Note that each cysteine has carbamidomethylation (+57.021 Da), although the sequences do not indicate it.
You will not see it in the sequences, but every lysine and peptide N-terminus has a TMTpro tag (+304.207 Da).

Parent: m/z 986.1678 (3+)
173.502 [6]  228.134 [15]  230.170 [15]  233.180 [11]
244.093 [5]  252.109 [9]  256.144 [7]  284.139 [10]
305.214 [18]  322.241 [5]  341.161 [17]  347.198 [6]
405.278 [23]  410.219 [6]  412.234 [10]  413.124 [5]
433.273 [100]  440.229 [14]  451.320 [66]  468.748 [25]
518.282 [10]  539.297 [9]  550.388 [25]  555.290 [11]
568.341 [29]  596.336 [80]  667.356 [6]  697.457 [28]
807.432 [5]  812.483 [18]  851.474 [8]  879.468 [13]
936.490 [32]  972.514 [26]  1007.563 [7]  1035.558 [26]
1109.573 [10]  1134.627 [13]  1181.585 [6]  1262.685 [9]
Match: QYPWGVVQVENENHCDFVK [99%]
Modified residues: only the fixed ones; Theoretical neutral mass: 2955.4835 Da; Error: -0.6 ppm; Explained intensity: 86%; Bond coverage: 13 of 18; Observed mass: 2955.482 Da
Fragment matches:
433.273 b1
596.336 b2
451.320 y1
936.490 b5
568.341 a2
697.457 y3
1035.558 b6
972.514 y5
550.388 y2
405.278 a1
305.214 cleaved tag
812.483 y4
341.161 internal PWG
228.134 internal VQ
440.229 internal PWGV
1134.627 b7
879.468 b4
555.290 y6^2+
1109.573 y6
284.139 internal PW
1262.685 b8
539.297 internal PWGVV
252.109 internal NH
851.474 a4
256.144 internal PW-CO
1007.563 a6
667.356 internal PWGVVQ
244.093 internal EN
413.124 internal HCD

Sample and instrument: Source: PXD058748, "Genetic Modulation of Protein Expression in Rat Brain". The sample was prepared from Rattus norvegicus. Conditions of this sample: material: whole brain. Digestion protease: trypsin. Fragmentation was carried out by HCD, with Orbitrap Fusion as the instrument.